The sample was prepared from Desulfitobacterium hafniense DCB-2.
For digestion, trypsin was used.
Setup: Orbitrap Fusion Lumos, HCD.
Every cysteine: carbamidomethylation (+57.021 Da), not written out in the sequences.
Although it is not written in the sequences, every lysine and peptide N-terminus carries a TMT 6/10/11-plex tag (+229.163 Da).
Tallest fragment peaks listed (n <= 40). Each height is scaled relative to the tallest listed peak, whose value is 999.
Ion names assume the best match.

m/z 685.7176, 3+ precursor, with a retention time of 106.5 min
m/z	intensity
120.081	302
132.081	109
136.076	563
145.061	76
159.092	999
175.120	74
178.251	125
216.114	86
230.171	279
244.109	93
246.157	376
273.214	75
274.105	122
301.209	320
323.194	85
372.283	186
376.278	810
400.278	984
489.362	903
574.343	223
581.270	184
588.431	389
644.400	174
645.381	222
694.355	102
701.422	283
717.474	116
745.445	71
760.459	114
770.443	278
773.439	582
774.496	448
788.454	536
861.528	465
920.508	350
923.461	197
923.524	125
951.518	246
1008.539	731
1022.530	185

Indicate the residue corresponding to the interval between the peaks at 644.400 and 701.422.
The residue matching the gap of 57.022 is glycine (G), residue mass 57.021.

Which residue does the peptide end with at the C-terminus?
Lysine (K)

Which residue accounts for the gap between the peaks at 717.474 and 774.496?
A residue mass of 57.021, that of glycine (G), matches the observed gap of 57.022.

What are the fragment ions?
159.092	imm(W)
400.278	b2
489.362	y2
376.278	y1
1008.539	b8
136.076	imm(Y)
788.454	b6
861.528	y6
774.496	y5
588.431	y3
301.209	b1
120.081	imm(F)
701.422	b5
230.171	intact tag
770.443	b6-H2O
951.518	b7
372.283	a2
644.400	b4
923.524	a7
274.105	int(SGE)
717.474	y4
760.459	a6
244.109	int(GW)
216.114	int(GW-CO)
145.061	int(GS)
273.214	a1

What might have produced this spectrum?
AVPFGSYGWSGEVIK
Conf.: secure

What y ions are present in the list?
y1, y2, y3, y4, y5 and y6.

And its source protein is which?
Beta-lactamase domain protein (Dhaf_1187, B8G130), residues 338 to 352.

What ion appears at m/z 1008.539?
m/z 1008.539 is b8: the first 8 residues (AVPFGSYG), charge 1+.

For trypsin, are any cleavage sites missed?
The peptide contains none.